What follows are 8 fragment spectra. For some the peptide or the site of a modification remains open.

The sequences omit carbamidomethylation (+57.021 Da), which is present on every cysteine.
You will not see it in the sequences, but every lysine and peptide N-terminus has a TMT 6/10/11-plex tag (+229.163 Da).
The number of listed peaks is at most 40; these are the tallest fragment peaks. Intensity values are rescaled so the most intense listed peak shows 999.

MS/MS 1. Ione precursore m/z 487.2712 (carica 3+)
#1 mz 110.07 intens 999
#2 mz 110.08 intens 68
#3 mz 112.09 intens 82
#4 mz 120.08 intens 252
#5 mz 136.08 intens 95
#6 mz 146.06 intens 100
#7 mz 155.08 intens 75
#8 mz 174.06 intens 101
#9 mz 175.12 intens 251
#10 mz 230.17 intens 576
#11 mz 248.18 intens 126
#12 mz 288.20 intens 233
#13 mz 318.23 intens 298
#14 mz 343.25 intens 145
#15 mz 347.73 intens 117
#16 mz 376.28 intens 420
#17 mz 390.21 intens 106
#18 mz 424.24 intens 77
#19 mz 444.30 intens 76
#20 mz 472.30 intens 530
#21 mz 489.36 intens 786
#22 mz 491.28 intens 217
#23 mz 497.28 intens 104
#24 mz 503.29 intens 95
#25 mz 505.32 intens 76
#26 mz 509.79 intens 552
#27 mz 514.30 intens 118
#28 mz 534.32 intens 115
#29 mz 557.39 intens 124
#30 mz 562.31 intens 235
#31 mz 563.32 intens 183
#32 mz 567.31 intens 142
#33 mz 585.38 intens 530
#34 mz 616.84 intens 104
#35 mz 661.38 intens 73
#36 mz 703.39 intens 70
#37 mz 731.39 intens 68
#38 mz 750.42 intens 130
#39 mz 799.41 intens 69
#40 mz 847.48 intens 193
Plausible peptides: unassigned

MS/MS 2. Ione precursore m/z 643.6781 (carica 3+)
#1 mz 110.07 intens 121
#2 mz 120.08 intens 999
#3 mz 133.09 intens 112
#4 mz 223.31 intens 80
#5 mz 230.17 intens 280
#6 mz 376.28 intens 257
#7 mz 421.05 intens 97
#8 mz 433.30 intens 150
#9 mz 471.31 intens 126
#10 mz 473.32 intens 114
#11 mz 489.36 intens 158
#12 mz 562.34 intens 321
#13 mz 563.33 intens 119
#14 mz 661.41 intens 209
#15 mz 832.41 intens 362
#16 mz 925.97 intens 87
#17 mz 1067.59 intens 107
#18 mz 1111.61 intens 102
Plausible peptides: no reliable match

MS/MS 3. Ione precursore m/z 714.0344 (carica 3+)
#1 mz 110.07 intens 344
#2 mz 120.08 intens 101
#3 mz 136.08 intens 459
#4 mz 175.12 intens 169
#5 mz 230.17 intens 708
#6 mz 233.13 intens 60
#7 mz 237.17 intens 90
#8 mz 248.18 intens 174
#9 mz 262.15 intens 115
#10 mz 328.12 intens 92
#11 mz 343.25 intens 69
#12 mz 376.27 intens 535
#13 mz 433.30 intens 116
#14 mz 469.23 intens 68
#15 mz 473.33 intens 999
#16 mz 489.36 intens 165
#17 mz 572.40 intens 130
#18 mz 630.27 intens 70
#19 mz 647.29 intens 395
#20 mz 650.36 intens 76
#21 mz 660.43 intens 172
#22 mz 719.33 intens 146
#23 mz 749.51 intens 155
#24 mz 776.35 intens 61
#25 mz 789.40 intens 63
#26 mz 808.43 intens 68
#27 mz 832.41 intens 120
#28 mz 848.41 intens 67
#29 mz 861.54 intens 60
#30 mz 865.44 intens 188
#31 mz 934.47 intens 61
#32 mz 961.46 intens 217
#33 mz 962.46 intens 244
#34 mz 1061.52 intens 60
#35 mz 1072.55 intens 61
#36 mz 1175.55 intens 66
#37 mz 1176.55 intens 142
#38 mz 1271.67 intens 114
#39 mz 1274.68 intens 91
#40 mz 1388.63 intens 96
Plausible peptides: unidentified

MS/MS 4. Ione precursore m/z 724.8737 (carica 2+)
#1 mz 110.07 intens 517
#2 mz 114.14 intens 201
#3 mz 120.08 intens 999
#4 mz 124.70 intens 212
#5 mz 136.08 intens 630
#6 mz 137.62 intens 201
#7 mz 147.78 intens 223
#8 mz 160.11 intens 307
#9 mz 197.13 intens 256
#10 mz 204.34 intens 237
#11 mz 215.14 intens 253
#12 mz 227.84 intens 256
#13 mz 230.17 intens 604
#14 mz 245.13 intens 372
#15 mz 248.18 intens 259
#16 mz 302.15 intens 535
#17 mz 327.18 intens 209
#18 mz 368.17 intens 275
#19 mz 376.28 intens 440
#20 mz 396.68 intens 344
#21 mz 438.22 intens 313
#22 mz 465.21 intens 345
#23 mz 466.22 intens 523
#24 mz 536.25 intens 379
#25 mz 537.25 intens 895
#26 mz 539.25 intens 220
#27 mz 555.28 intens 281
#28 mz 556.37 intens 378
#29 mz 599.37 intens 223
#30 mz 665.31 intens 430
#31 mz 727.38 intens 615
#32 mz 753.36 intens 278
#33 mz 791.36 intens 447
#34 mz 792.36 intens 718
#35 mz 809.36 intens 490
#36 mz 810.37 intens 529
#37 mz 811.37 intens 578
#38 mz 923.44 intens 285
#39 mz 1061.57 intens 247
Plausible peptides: no peptide assigned

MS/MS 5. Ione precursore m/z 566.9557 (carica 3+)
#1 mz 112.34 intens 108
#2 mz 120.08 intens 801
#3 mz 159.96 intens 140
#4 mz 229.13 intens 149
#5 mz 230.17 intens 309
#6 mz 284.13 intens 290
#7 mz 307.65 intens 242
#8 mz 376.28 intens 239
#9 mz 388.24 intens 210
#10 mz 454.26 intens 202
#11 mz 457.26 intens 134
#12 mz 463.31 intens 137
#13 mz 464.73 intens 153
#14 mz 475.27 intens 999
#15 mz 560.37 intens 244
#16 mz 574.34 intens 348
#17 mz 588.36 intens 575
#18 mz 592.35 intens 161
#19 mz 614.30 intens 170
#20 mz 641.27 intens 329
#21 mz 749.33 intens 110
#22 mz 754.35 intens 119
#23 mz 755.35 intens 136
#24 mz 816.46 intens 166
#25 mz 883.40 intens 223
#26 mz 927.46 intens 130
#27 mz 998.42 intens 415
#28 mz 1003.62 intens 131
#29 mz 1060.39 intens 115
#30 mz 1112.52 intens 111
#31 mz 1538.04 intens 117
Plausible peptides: none found

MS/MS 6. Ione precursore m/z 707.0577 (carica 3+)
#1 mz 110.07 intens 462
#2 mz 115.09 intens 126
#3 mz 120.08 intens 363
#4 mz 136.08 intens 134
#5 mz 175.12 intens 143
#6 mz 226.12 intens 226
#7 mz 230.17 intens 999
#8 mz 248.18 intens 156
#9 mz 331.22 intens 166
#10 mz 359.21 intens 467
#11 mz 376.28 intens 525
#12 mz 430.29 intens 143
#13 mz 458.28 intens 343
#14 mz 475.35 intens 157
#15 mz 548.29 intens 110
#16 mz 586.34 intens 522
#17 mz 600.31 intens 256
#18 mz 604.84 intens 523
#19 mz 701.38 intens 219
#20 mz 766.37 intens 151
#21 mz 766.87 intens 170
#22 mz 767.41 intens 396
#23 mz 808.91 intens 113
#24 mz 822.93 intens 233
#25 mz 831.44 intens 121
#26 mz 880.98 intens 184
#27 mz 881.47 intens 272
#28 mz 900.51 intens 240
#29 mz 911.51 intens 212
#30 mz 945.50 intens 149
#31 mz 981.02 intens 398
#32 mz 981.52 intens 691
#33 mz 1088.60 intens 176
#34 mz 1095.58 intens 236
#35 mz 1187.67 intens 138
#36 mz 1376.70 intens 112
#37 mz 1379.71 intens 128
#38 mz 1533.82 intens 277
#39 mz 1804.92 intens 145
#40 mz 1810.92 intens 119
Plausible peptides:
  ENINIDEASRCLVK, 0.65
Peak annotations: 376.28: y(1), 475.35: y(2), 1533.82: y(11), 767.41: y(11) 2+, 880.98: y(13) 2+, 359.21: b(1), 586.34: b(3), 766.37: b(11) 2+, 822.93: b(12) 2+, 331.22: a(1), 701.38: p-NH3 3+, 230.17: cleaved tag, 766.87: b(11) 2+ 13C

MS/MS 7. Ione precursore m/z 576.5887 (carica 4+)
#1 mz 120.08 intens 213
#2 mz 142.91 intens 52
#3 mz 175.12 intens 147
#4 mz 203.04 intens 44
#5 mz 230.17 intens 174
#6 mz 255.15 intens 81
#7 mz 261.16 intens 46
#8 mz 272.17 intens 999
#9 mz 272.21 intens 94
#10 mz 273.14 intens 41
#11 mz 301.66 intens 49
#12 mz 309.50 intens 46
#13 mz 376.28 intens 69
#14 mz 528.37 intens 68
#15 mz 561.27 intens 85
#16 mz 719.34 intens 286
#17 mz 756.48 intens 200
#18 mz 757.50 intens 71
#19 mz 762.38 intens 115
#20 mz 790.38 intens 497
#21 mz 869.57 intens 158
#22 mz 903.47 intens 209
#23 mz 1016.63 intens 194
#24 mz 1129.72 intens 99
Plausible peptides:
  DTDTGALLFIGKILDPR, 0.90
Peak annotations: 175.12: y(1), 272.17: y(2), 561.27: b(3), 719.34: b(5), 790.38: b(6), 903.47: b(7), 255.15: y(2)-NH3, 261.16: internal LF, 528.37: internal IGK, 120.08: imm F, 230.17: cleaved tag

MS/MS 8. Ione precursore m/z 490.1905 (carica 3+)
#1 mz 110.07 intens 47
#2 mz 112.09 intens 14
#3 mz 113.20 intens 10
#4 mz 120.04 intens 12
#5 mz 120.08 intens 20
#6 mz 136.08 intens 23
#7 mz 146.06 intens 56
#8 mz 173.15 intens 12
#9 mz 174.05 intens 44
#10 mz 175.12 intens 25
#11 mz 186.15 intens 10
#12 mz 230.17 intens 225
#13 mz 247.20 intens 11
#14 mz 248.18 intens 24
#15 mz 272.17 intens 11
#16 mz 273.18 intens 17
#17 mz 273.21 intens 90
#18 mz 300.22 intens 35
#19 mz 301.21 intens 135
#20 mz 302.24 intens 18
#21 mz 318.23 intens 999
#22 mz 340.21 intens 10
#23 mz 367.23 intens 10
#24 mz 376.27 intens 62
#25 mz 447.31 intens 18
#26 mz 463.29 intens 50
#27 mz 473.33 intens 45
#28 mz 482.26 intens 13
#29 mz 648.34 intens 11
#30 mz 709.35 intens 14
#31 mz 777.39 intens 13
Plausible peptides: no peptide assigned

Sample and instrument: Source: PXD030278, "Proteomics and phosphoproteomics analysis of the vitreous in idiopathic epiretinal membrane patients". Sample: Homo sapiens. The study characterizes the vitreous proteome and phosphoproteome of patients with idiopathic epiretinal membrane, compared with patients with idiopathic macular hole as controls, to find fibrosis-related biomarkers and therapeutic targets. Samples were TMT-labelled and pooled, with parallel reaction monitoring used for verification. Recorded for this sample: material: vitreous humor. The protein sample was treated with trypsin for digestion. Instrument: Orbitrap Exploris 480, HCD.